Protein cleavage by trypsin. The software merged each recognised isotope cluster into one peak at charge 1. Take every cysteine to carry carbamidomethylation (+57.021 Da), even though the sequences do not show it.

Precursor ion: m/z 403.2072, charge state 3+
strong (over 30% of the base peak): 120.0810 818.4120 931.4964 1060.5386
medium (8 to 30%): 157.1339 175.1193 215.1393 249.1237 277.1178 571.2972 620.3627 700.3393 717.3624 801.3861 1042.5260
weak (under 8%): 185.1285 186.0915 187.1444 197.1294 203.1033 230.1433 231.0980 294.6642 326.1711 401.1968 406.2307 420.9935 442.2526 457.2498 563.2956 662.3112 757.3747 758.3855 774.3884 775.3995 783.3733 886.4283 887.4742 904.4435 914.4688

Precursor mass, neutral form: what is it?
Multiplying (m/z − 1.00728) by 3 gives a neutral mass of 1206.600 Da.

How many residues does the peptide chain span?
The peptide has 9 residues.

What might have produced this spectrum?
1. FELTEEQRR (high, 99%)

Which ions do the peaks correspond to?
y1 = 175.12; y3²⁺ = 230.14; y4²⁺ = 294.66; y5 = 717.36; y6 = 818.41; y7 = 931.50; y8 = 1060.54; b2 = 277.12; y3-NH3 = 442.25; y4-NH3 = 571.30; y5-NH3 = 700.34; y6-NH3 = 801.39; y6-NH3²⁺ = 401.20; y7-NH3 = 914.47; y7-H2O²⁺ = 457.25; y8-H2O = 1042.53; a2 = 249.12; LT-CO internal = 187.14; LT-H2O internal = 197.13; TE-CO internal = 203.10; LT internal = 215.14; TE internal = 231.10; immonium F = 120.08

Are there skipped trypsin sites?
The chain stayed uncut after R8, which makes 1.